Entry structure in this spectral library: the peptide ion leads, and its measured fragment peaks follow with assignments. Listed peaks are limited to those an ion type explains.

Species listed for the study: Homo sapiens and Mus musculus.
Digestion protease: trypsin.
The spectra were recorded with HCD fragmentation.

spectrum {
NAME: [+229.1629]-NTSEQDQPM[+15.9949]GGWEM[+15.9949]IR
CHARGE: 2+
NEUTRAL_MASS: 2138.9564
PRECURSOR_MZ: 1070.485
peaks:
• 175.118[237] y1
• 230.169[364] intact tag
• 288.203[86] y2
• 316.217[86] a1
• 344.212[309] b1
• 371.240[126] y3-CH4SO
• 417.265[108] a2
• 435.238[54] y3
• 445.260[190] b2
• 500.281[48] y4-CH4SO
• 532.292[154] b3
• 633.339[132] a4
• 643.321[59] b4-H2O
• 661.335[258] b4
• 743.380[56] y6-CH4SO
• 761.400[62] a5
• 789.393[150] b5
• 800.404[109] y7-CH4SO
• 876.424[87] a6
• 886.412[56] b6-H2O
• 887.396[104] b6-NH3
• 904.421[999] b6
• 1032.479[491] b7
• 1038.484[345] precursor-CH4SO++
• 1044.494[121] y9-CH4SO
• 1172.551[115] y10-CH4SO
• 1641.727[52] b13-CH4SO
}
Est. probability: 99%

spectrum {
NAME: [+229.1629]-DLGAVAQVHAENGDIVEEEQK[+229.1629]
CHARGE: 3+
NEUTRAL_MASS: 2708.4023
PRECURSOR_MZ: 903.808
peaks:
• 110.071[711] imm(H)
• 181.108[90] int HA-CO
• 200.103[146] int AQ
• 209.103[237] int HA
• 209.140[61] int VH-CO
• 230.170[492] intact tag
• 237.135[76] int VH
• 287.099[49] int NGD
• 299.172[49] int VAQ
• 308.172[47] int VHA
• 320.136[108] int HAE-H2O
• 338.147[54] int HAE
• 345.198[273] b1
• 376.276[355] y1
• 430.288[57] a2
• 458.282[123] b2
• 487.310[71] a3
• 504.335[334] y2
• 515.304[184] b3
• 558.346[120] a4
• 560.820[346] b9++
• 586.341[750] b4
• 596.339[167] b10++
• 615.367[46] y3-H2O
• 633.378[249] y3
• 657.414[110] a5
• 660.860[143] b11++
• 685.409[866] b5
• 717.880[66] b12++
• 744.409[48] y4-H2O
• 746.393[51] b13++
• 756.446[638] b6
• 762.420[244] y4
• 795.395[113] y12++
• 803.905[258] b14++
• 804.406[308] b14++ isotope
• 856.507[133] a7
• 863.927[39] y13++
• 864.429[50] y13++ isotope
• 873.453[77] y5-H2O
• 884.504[999] b7
• 891.462[303] y5
• 955.573[76] a8
• 983.573[570] b8
• 990.531[259] y6
• 1103.614[147] y7
• 1218.640[37] y8
• 1219.638[37] y8 isotope
• 1275.664[92] y9
• 1389.706[79] y10
• 1501.730[47] y11-NH3
• 1518.747[79] y11
• 1589.781[93] y12
• 1590.785[99] y12 isotope
}
Est. probability: 99%

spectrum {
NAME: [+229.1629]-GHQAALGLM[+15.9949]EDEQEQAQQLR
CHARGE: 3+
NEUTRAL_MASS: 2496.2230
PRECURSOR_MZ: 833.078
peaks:
• 175.118[297] y1
• 200.102[108] int QA
• 230.169[523] intact tag
• 242.149[70] int QL
• 276.657[688] b3++
• 277.085[82] int M[+15.9949]E
• 287.192[104] b1
• 288.201[93] y2
• 312.176[999] b4++
• 347.694[704] b5++
• 392.113[122] int M[+15.9949]ED
• 396.256[91] a2
• 416.263[115] y3
• 424.249[462] b2
• 432.747[575] b7++
• 544.320[187] y4
• 552.311[264] b3
• 595.347[94] a4
• 615.357[263] y5
• 623.344[373] b4
• 666.385[133] a5
• 694.382[486] b5
• 726.385[95] y6-NH3
• 743.414[238] y6
• 807.467[239] b6
• 864.487[330] b7
• 872.451[195] y7
• 873.455[196] y7 isotope
• 1111.551[92] y9-H2O
• 1112.539[132] y9-NH3
• 1129.567[146] y9
• 1244.597[125] y10
• 1373.614[134] y11
}
Est. probability: 99%